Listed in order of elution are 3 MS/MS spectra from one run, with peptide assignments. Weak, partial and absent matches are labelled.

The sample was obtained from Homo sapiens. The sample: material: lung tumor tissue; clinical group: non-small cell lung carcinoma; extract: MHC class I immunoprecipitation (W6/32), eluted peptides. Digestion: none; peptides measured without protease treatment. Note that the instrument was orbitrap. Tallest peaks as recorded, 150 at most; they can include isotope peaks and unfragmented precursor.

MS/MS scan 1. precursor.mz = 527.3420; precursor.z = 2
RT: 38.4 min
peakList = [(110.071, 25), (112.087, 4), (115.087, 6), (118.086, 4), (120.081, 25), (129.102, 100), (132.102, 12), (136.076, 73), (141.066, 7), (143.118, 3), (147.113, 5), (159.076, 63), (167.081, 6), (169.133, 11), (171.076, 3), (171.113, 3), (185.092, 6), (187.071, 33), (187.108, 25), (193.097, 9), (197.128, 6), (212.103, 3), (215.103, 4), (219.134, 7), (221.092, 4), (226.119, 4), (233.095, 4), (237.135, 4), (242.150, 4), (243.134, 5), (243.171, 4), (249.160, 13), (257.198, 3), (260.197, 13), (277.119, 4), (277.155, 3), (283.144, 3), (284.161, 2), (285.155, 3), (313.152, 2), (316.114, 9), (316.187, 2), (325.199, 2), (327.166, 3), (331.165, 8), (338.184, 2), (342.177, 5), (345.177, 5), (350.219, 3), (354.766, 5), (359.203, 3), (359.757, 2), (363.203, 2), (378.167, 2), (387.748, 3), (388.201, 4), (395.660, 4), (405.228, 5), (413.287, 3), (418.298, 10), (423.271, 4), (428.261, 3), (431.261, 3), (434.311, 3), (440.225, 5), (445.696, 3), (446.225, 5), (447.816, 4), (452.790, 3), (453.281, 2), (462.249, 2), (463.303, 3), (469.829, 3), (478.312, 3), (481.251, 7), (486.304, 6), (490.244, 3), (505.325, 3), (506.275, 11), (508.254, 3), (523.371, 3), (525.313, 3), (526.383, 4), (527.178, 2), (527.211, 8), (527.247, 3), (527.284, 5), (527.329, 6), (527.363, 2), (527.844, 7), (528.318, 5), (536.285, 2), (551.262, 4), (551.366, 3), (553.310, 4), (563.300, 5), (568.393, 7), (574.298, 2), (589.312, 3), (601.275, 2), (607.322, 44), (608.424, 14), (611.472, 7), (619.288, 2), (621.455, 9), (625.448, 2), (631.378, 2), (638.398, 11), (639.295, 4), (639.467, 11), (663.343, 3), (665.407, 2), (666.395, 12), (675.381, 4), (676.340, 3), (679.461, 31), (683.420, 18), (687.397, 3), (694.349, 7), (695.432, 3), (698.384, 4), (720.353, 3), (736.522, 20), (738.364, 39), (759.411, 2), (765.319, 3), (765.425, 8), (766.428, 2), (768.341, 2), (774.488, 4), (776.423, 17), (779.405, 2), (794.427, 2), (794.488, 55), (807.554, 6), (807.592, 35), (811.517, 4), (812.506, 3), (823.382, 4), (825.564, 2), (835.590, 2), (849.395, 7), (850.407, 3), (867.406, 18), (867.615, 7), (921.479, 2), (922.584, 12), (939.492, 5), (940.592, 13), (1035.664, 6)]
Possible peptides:
1. DAPRLLKKI (strong)
What each peak is: 159.076 is a2, 794.488 is b7, 187.071 is b2, 736.522 is internal PRLLKK, 608.424 is internal PRLLK, 260.197 is y2, 666.395 is b6, 132.102 is y1, 922.584 is b8, 638.398 is a6, 867.615 is y7, 440.225 is b4, 243.171 is y2-NH3, 553.310 is b5, 112.087 is immonium R-NH3, 469.829 is y8²⁺, 212.103 is b4-NH3²⁺, 525.313 is a5, 434.311 is y7²⁺, 452.790 is b8-H2O²⁺, 277.155 is b5²⁺, 536.285 is b5-NH3, 453.281 is b8-NH3²⁺, 325.199 is internal APR
Probable co-eluting peptide: DAEMTTRMV, 2+, precursor 527.24. Ions: 118.086 is y1, 316.114 is b3, 405.228 is y3, 506.275 is y4, 607.322 is y5, 738.364 is y6, 867.406 is y7

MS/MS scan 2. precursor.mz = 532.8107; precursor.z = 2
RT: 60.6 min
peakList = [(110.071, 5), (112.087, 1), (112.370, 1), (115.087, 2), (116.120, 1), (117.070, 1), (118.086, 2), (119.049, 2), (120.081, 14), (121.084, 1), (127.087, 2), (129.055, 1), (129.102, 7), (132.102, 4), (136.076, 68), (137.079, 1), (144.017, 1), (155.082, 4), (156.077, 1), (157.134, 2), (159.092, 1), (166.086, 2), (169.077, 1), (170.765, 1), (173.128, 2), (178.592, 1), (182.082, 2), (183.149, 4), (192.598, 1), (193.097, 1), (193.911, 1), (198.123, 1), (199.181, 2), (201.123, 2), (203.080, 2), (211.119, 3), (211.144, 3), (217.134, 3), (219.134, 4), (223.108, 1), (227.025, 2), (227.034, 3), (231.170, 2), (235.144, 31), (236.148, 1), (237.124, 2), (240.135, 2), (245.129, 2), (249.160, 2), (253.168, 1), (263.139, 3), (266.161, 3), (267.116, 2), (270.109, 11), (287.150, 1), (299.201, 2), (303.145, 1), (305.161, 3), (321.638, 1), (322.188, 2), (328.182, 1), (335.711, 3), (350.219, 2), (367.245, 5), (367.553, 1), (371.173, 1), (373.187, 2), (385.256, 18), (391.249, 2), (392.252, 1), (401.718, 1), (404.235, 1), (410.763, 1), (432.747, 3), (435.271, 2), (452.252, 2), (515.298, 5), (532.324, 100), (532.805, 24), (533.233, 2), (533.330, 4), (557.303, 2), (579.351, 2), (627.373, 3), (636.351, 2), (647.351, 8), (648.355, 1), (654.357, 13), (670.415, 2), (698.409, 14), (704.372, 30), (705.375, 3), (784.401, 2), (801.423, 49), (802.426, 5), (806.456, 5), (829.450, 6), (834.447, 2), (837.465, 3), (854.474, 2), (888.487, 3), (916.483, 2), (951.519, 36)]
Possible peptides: no confident match

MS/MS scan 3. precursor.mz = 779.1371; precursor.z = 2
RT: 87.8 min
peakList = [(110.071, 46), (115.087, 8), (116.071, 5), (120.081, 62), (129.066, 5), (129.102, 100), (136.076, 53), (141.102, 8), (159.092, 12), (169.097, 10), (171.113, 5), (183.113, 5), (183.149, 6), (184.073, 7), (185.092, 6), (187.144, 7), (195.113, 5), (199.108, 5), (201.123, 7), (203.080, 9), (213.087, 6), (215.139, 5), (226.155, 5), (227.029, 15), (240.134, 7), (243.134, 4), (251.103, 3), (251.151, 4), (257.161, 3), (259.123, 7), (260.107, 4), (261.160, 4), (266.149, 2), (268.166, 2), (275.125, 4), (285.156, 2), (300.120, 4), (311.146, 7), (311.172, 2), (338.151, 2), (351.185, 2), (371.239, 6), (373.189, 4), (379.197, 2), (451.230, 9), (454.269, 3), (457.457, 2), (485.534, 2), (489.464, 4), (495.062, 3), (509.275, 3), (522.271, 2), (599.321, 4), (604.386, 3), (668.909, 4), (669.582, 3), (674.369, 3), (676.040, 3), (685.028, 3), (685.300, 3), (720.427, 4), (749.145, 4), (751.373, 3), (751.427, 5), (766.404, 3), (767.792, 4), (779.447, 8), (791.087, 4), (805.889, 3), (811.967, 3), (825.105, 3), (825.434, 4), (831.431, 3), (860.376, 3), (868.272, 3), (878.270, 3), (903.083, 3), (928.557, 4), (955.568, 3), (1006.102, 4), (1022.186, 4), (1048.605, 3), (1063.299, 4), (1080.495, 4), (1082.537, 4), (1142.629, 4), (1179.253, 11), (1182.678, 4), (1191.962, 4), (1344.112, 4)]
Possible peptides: no peptide assigned